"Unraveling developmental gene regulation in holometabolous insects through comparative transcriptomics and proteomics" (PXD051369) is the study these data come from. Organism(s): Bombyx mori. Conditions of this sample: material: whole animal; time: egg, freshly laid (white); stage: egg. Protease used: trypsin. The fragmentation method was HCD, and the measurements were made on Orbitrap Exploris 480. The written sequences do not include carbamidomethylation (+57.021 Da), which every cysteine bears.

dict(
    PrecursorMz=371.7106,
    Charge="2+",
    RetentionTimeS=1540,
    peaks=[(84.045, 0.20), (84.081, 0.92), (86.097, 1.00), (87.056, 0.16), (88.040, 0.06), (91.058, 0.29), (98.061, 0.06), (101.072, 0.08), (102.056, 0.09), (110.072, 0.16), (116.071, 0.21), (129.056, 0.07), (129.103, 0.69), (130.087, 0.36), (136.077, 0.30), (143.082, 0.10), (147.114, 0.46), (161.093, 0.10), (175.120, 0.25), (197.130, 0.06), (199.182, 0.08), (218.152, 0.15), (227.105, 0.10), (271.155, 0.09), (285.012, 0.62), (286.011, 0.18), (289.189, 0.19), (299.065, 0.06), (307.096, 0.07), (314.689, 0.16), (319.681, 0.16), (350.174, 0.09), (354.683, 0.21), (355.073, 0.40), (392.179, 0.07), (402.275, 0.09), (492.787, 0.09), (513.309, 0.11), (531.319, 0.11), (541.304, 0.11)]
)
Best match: NPEIAAK, probability 99%
Chemical formula: C32H55N9O11; Monoisotopic mass: 741.4021 Da; Bonds covered: 6 of 6; Protein match: Stress-induced-phosphoprotein 1 (HOP, Q5CCL7); Protein positions: 522-528; Observed mass: 741.407 Da; Order not fixed by the main ion series: none
Assignments: y1 147.114, y2 218.152, y3 289.189, y4 402.275, y5 531.319, y6(2+) 314.689, y1-H2O 129.103, y1-NH3 130.087, y5-H2O 513.309, a1 87.056, immonium E-H2O 84.045, immonium K-NH3 84.081, immonium L/I 86.097, immonium E 102.056